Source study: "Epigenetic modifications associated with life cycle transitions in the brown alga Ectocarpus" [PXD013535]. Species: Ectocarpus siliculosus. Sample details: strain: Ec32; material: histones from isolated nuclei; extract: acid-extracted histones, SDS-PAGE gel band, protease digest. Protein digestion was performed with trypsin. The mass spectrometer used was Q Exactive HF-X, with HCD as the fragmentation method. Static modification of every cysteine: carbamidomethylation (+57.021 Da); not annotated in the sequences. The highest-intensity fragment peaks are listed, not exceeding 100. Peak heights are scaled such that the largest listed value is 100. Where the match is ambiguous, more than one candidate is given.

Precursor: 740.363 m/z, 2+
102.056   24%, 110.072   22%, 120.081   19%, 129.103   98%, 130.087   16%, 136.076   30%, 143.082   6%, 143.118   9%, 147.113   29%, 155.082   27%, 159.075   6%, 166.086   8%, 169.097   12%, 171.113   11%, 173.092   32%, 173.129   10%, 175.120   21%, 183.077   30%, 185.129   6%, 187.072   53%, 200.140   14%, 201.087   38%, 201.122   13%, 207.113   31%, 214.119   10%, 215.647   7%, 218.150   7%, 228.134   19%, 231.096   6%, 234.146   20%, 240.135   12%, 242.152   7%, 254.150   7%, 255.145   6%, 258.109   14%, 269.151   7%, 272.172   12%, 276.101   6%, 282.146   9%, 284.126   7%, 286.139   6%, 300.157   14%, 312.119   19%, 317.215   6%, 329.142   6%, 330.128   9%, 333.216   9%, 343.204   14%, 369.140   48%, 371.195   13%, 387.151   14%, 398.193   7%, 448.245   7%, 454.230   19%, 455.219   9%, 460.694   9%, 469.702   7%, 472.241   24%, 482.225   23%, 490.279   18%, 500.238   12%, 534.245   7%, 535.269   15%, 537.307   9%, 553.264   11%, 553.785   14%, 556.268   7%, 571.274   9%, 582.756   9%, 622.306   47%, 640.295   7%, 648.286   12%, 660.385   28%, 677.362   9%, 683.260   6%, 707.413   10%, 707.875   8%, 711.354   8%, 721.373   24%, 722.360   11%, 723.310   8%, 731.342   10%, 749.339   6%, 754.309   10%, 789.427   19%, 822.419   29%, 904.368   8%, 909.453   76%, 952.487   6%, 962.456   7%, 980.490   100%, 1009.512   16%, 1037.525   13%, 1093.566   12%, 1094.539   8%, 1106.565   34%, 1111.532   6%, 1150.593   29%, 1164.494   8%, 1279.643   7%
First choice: EAEGLASTVSSDVSK
Assignment confidence: high
Modifications: none
Calculated mass: 1478.7100 Da
Bonds covered: 13 of 14
From protein: Plastid lipid-associated protein/fibrillin conserved domain-containing protein (Esi_0044_0134, D8LNG8)
Species: Ectocarpus siliculosus
Observed mass: 1478.711 Da
Order not shown by the fragments: E1-A2
Interpreted peaks: a1+ = 102.06, y1-H2O+ = 129.10, y1-NH3+ = 130.09, internal GL-CO = 143.12, y1+ = 147.11, internal AS = 159.08, internal GL = 171.11, a2+ = 173.09, internal TV-CO = 173.13, b2-H2O+ = 183.08, internal LA = 185.13, internal EG = 187.07, b2+ = 201.09, internal TV = 201.12, y2+ = 234.15, internal GLA = 242.15, internal AEG = 258.11, internal EGL-H2O = 282.15, internal EGL = 300.16, b3-H2O+ = 312.12, b3+ = 330.13, y3+ = 333.22, b4-H2O+ = 369.14, internal AEGL = 371.20, b4+ = 387.15, y4+ = 448.25, a5+ = 472.24, b5-H2O+ = 482.23, b5+ = 500.24, y5+ = 535.27, b6-H2O+ = 553.26, b6+ = 571.27, y6+ = 622.31, b7-H2O+ = 640.30, y7+ = 721.37, y8+ = 822.42, y9+ = 909.45, y10+ = 980.49, y11+ = 1093.57, y12+ = 1150.59, y13+ = 1279.64
Another precursor seems to contribute: SFKPNHGGANTPGYEGIFAPR [z=3] - y1+ = 175.12, y2+ = 272.17, y4+ = 490.28, y6+ = 660.39, b6+ = 711.35, y7+ = 789.43, y8+ = 952.49, y9+ = 1009.51, y10+ = 1106.57, b11+ = 1111.53